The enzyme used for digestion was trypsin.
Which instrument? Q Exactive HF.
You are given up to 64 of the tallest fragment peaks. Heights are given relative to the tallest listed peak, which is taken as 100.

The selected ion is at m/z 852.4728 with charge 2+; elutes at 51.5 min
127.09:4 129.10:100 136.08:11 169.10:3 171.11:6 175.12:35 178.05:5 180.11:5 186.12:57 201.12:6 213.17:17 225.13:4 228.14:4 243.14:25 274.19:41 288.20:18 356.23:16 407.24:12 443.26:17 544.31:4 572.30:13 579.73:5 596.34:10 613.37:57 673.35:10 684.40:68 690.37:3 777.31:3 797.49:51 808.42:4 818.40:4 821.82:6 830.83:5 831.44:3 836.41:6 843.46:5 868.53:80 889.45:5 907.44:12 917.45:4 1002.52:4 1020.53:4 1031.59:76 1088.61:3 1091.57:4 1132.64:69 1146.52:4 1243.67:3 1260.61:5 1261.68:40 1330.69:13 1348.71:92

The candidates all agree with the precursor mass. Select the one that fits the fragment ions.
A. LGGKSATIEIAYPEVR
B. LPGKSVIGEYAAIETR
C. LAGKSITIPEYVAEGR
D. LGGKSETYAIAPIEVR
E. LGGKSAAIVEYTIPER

D. Series b and y, matched ions: 8 for A, 1 for B, 1 for C, 20 for D and 9 for E.

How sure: 0.99
Annotation:
ion	m/z
Y immonium	136.08
int. AP	169.10
b2	171.11
y1	175.12
int. GK	186.12
b3	228.14
int. GGK	243.14
y2	274.19
b4	356.23
b5	443.26
a6	544.31
b6	572.30
y5-NH3	596.34
y5	613.37
b7	673.35
y6	684.40
y7	797.49
a8	808.42
b8-H2O	818.40
b8	836.41
parent-H2O^2+	843.46
y8	868.53
b9-H2O	889.45
b9	907.44
b10-H2O	1002.52
b10	1020.53
y9	1031.59
b11	1091.57
y10	1132.64
y11-H2O	1243.67
y11	1261.68
y12-H2O	1330.69
y12	1348.71